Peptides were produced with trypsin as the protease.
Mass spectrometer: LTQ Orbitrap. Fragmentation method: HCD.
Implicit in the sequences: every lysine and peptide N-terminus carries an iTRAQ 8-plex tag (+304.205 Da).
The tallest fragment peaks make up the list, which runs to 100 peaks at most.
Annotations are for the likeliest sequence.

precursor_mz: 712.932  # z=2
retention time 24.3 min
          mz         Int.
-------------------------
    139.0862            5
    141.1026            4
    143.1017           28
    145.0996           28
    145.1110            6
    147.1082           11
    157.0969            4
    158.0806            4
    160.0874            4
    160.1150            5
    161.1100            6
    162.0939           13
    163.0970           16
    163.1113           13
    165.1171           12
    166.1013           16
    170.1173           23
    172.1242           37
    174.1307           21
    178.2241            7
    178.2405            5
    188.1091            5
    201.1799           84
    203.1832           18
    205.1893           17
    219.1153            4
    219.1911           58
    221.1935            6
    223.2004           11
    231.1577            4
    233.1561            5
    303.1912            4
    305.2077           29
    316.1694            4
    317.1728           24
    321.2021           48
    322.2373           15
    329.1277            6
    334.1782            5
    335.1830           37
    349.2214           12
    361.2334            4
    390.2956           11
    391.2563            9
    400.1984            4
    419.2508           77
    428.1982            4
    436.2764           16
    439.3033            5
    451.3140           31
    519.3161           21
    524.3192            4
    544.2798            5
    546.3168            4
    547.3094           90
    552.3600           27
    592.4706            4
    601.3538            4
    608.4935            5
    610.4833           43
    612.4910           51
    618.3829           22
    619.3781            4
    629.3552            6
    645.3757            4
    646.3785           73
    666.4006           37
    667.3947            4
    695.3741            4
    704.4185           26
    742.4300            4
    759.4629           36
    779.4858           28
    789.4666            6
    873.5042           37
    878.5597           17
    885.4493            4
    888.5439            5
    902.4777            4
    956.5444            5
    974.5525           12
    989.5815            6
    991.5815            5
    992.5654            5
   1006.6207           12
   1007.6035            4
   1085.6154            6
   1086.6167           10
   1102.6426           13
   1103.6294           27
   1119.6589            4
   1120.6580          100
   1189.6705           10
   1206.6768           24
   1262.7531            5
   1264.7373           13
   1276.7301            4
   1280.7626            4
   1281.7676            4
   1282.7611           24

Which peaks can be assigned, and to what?
y1 +K (451.3140), y2 +T (552.3600), y3 +N (666.4006), y4 +L (779.4858), y5 +V (878.5597), y6 +Q (1006.6207), b1 +N (419.2508), b2 +Q (547.3094), b3 +V (646.3785), b4 +L (759.4629), b5 +N (873.5042), b6 +T (974.5525), y6-NH3 (989.5815), b3-NH3 (629.3552), b4-NH3 (742.4300), b6-H2O (956.5444), a1 (391.2563), a2 (519.3161), a3 (618.3829), p-NH3²⁺ (704.4185), intact tag (305.2077)

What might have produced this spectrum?
NQVLNTK
Reliability: 99%

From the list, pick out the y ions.
y1, y2, y3, y4, y5 and y6.

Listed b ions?
b1, b2, b3, b4, b5 and b6.

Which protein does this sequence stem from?
Complement component C7 (C7, Q29RQ1), residues 153 to 159.

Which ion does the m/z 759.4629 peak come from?
At m/z 759.4629: b4, corresponding to the first 4 residues (NQVL), charge 1+.